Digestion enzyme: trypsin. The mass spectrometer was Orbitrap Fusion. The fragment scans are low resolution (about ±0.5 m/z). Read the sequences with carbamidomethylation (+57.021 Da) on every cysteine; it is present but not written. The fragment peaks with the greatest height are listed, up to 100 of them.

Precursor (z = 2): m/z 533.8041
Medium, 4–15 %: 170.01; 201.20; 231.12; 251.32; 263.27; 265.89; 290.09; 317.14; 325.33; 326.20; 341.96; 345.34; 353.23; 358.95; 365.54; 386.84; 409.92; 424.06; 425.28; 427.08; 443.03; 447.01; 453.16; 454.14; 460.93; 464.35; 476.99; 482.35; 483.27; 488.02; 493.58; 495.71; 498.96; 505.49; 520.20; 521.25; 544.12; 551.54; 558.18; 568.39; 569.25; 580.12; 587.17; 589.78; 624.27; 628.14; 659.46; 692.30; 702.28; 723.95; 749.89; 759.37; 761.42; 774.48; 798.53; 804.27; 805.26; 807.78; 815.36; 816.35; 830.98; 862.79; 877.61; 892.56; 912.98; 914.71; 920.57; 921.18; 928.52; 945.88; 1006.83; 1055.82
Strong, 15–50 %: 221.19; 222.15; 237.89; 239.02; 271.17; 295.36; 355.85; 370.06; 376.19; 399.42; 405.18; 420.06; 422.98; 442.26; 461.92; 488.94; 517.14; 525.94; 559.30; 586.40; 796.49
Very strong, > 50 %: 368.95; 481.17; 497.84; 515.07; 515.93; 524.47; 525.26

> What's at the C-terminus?
K = lysine.

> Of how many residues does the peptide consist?
The peptide is 9 residues long.

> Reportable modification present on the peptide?
None to report.

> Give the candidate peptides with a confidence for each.
NRPIPLNDK [secure]

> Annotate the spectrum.
p-H2O^2+ = 525.26, b4 = 481.17, y7 = 796.49, y5 = 586.40, y3 = 376.19, b2 = 271.17, y8^2+ = 476.99, b8 = 920.57, y5-NH3 = 569.25, b4-NH3 = 464.35, a8 = 892.56, y5-H2O = 568.39, b4 13C = 482.35

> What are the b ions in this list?
b2, b4 and b8.

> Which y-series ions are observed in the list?
y3, y5, y7 and y8.

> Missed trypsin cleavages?
Zero.

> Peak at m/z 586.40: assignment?
The peak at m/z 586.40 is y5: the last 5 residues (PLNDK), charge 1+.